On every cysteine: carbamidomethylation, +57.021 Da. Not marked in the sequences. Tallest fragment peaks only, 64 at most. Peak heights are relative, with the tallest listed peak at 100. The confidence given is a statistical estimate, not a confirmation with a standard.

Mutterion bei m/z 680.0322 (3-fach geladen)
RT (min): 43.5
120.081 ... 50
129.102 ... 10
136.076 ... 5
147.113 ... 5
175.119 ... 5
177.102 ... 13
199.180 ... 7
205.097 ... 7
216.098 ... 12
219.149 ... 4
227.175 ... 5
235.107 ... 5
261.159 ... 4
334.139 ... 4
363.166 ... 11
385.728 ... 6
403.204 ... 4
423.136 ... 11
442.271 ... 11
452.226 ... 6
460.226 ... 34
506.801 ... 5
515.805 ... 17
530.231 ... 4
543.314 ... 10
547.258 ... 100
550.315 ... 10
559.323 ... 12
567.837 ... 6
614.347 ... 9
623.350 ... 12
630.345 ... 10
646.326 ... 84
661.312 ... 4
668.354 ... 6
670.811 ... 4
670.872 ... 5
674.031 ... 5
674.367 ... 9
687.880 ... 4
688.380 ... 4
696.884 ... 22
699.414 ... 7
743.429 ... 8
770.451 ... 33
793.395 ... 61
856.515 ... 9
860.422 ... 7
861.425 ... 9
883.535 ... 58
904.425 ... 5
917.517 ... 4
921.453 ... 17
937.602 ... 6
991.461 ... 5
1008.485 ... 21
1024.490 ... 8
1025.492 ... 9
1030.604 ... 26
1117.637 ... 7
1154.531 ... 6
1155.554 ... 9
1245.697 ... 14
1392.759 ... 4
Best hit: IIRNTTALFSQFVSGNNR 99%
Mass error: -0.4 ppm
Cleavages seen: 12 of 17
Observed mass: 2037.075 Da
Residues the ladder does not order: R3-T6
Peak labels:
120.081 ... 50 imm. F
129.102 ... 10 n/a
136.076 ... 5 n/a
147.113 ... 5 n/a
175.119 ... 5 y1
177.102 ... 13 n/a
199.180 ... 7 a2
205.097 ... 7 n/a
216.098 ... 12 int(NT)
219.149 ... 4 n/a
227.175 ... 5 b2
235.107 ... 5 int(FS)
261.159 ... 4 int(LF)
334.139 ... 4 n/a
363.166 ... 11 int(FSQ)
385.728 ... 6 b7++
403.204 ... 4 y3
423.136 ... 11 n/a
442.271 ... 11 b8++
452.226 ... 6 y8-H2O++
460.226 ... 34 y4
506.801 ... 5 b9-H2O++
515.805 ... 17 b9++
530.231 ... 4 y5-NH3
543.314 ... 10 n/a
547.258 ... 100 y5
550.315 ... 10 b10-H2O++
559.323 ... 12 b10++
567.837 ... 6 n/a
614.347 ... 9 b11-H2O++
623.350 ... 12 b11++
630.345 ... 10 n/a
646.326 ... 84 y6
661.312 ... 4 n/a
668.354 ... 6 n/a
670.811 ... 4 n/a
670.872 ... 5 n/a
674.031 ... 5 p-H2O+++
674.367 ... 9 p-H2O+++ isotope
687.880 ... 4 b12-H2O++
688.380 ... 4 b12-H2O++ isotope
696.884 ... 22 b12++
699.414 ... 7 b6
743.429 ... 8 n/a
770.451 ... 33 b7
793.395 ... 61 y7
856.515 ... 9 n/a
860.422 ... 7 n/a
861.425 ... 9 n/a
883.535 ... 58 b8
904.425 ... 5 y8-NH3
917.517 ... 4 n/a
921.453 ... 17 y8
937.602 ... 6 n/a
991.461 ... 5 y9-NH3
1008.485 ... 21 y9
1024.490 ... 8 n/a
1025.492 ... 9 n/a
1030.604 ... 26 b9
1117.637 ... 7 b10
1154.531 ... 6 n/a
1155.554 ... 9 y10
1245.697 ... 14 b11
1392.759 ... 4 b12

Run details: Recorded for this sample: run type: standard. Peptide fragmentation: HCD. No biological sample was used; the peptides were synthesised.